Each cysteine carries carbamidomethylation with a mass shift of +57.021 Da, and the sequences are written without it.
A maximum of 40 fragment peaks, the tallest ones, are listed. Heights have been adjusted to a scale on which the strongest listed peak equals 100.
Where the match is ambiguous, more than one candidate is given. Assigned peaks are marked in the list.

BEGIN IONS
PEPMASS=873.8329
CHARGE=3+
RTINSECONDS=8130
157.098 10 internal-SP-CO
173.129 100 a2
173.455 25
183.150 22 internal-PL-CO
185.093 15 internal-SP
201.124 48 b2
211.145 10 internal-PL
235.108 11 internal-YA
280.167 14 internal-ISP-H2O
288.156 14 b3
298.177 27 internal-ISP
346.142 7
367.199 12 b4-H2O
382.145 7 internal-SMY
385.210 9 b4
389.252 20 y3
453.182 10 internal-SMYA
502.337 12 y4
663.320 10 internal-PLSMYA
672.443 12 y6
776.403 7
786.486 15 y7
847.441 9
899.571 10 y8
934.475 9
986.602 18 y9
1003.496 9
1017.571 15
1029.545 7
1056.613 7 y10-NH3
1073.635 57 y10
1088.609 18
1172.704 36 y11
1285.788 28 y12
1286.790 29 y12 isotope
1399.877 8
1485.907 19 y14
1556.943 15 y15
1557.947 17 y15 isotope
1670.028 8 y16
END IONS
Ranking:
1. SISPLSMYALASILVSSLNGLINKK: confident, 99%
Formula: C118H203N29O35S | Error: +2.0 ppm | Bond coverage: 15 of 24 | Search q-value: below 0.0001 | Protein: Uncharacterized protein (HMPREF0397_1124, D5RD39) | Protein's organism: Fusobacterium nucleatum | Residues whose order the peaks leave open: S1-I2, L5-A9, S12-I13, G20-L21, N23-K25

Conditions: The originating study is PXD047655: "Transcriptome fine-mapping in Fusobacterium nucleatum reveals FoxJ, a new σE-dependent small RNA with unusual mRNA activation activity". The analysed material came from Fusobacterium nucleatum subsp. nucleatum ATCC 23726. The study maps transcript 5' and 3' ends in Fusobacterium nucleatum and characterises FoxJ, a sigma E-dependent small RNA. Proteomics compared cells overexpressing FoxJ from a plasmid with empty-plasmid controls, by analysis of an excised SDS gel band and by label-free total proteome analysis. Protein cleavage by trypsin. Recorded with HCD fragmentation (instrument: Orbitrap Fusion).